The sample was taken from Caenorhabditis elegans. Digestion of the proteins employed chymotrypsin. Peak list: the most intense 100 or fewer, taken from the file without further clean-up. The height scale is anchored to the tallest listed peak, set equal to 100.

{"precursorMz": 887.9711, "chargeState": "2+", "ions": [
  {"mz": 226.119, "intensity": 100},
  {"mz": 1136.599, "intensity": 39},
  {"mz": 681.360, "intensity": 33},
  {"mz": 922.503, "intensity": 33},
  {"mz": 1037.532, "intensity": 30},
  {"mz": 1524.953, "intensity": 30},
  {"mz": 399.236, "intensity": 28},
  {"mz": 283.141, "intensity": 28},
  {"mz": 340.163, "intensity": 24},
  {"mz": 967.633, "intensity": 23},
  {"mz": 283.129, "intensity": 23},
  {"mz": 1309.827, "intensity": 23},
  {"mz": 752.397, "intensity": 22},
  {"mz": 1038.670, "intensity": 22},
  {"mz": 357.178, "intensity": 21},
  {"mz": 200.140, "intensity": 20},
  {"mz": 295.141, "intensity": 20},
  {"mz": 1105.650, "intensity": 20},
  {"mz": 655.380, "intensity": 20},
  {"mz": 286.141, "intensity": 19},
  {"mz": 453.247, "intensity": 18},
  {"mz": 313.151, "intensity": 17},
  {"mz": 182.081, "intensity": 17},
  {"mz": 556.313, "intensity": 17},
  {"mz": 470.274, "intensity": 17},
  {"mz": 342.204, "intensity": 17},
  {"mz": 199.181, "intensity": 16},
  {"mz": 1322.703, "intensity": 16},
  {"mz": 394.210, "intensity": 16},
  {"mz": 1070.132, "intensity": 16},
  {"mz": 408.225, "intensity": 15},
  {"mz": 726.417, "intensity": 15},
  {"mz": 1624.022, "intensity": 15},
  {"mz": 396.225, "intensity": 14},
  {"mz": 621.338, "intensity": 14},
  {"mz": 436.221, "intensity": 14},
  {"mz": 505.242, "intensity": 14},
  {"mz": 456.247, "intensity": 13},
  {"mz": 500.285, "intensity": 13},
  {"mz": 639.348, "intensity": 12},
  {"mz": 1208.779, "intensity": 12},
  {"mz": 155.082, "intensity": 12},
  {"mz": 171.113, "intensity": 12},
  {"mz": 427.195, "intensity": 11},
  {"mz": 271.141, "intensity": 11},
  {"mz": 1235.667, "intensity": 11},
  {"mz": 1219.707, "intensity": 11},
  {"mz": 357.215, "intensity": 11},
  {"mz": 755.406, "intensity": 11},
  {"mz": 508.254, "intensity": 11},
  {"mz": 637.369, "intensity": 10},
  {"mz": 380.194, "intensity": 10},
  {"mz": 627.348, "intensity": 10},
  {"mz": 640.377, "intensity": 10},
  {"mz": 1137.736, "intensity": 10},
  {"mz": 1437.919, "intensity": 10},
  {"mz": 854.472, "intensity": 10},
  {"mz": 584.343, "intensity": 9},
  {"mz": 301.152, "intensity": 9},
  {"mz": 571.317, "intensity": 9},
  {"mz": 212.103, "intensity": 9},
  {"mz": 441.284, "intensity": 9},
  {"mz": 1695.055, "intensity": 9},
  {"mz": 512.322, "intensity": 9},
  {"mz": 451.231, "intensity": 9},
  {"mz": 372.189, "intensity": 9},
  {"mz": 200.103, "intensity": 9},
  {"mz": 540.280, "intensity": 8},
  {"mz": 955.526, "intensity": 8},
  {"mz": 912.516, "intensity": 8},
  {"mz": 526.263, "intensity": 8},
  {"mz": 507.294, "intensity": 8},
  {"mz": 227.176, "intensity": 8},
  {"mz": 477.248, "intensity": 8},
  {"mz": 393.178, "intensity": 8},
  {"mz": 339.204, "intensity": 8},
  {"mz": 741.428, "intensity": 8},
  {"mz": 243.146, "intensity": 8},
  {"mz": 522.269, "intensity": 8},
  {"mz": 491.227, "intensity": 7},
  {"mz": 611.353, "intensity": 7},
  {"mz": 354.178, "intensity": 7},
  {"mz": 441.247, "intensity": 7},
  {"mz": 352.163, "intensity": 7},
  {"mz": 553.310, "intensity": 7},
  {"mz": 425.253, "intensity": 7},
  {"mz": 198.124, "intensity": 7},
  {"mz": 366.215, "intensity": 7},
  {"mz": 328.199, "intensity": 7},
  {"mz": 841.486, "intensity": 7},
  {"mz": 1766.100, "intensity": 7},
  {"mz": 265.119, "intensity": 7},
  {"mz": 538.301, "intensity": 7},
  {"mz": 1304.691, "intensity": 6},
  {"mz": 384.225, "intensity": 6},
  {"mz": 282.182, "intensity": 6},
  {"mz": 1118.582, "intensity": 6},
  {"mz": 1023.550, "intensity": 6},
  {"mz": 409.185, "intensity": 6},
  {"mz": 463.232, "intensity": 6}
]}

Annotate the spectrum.
182.08 = y1 +Y; 283.13 = y2 +T; 681.36 = y7; 752.40 = y8 +A; 922.50 = y10 +GL; 1037.53 = y11 +D; 1136.60 = y12 +V; 1235.67 = y13 +V; 1322.70 = y14 +S; 171.11 = b2 +LG; 453.25 = b5 +GPQ; 540.28 = b6 +S; 639.35 = b7 +V; 1023.55 = b11; 265.12 = y2-H2O; 393.18 = y4-H2O; 1118.58 = y12-H2O; 1304.69 = y14-H2O; 436.22 = b5-NH3; 522.27 = b6-H2O; 621.34 = b7-H2O; 200.14 = a3; 425.25 = a5; 611.35 = a7; 200.10 = internal-AAG; 212.10 = internal-GGP; 271.14 = internal-AAGA; 283.14 = internal-GPQ; 286.14 = internal-DGL; 295.14 = internal-PQS-H2O; 301.15 = internal-AGAT; 313.15 = internal-PQS; 328.20 = internal-KAAG; 340.16 = internal-GGPQ; 357.18 = internal-DGLA

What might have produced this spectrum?
  LGGPQSVVDGLAKAAGATY	0.99

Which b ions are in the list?
b2, b5, b6, b7 and b11.